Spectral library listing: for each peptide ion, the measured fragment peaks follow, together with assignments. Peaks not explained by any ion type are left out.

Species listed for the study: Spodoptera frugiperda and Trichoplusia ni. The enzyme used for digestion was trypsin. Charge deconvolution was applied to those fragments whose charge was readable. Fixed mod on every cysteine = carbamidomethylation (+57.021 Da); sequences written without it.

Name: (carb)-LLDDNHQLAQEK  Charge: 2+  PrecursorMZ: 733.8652
1197.550; 100 <y10>
1063.536; 24 <b9>
853.458; 23 <y7>
751.331; 18 <b6>
725.357; 54 <parent-NH3²⁺>
716.391; 20 <y6>
655.823; 49 <y11²⁺>
647.314; 25 <y11-NH3²⁺>
599.284; 15 <y10²⁺>
588.331; 25 <y5>
475.253; 49 <y4>
387.191; 19 <y3-NH3>
276.157; 14 <y2>
258.145; 26 <y2-H2O>
157.097; 53 <b1>
147.113; 48 <y1>
129.102; 86 <a1>
How sure: good